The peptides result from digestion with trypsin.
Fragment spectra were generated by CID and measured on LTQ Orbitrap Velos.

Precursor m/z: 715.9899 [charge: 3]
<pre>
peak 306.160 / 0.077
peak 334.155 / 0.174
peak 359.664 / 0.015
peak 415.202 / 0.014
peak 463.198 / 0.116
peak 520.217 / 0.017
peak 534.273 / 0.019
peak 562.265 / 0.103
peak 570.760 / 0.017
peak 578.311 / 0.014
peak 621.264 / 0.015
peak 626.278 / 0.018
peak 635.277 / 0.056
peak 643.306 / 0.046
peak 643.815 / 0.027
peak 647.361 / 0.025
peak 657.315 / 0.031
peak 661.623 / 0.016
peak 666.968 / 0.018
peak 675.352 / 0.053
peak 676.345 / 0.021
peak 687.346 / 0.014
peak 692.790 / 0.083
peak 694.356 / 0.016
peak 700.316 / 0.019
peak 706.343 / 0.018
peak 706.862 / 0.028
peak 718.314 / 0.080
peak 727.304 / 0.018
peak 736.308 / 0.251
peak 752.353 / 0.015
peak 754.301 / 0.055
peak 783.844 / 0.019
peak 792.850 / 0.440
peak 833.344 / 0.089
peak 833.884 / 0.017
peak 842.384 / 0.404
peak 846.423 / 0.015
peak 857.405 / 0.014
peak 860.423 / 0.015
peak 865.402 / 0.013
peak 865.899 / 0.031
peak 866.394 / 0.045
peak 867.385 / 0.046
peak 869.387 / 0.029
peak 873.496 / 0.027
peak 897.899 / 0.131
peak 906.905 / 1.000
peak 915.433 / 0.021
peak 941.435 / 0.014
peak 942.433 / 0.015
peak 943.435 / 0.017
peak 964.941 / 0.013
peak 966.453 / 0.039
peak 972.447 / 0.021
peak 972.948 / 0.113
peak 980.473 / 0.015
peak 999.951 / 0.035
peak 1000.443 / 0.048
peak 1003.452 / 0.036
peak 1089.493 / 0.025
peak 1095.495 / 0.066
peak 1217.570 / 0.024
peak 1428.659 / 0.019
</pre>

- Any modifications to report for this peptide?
  Negative.

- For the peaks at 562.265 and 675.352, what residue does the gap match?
  Gap 113.087: leucine or isoleucine (L/I), residue mass 113.084.

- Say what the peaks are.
  306.160 a2+, 334.155 b2+, 359.664 y7++, 463.198 b3+, 520.217 y5+, 534.273 a4+, 562.265 b4+, 570.760 y11++, 621.264 y6+, 626.278 y12-H2O++, 635.277 y12++, 657.315 b11++, 666.968 y18+++, 675.352 b5+, 692.790 y13++, 700.316 y7-H2O+, 718.314 y7+, 727.304 y14-H2O++, 736.308 y14++, 783.844 y15-H2O++, 792.850 y15++, 833.344 y8+, 842.384 b15++, 897.899 y17-H2O++, 906.905 y17++, 999.951 y18++, 1003.452 y10+, 1428.659 b12+

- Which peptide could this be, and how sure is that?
  FWEVISDEHGIDPTGSYHG [very high, 99%]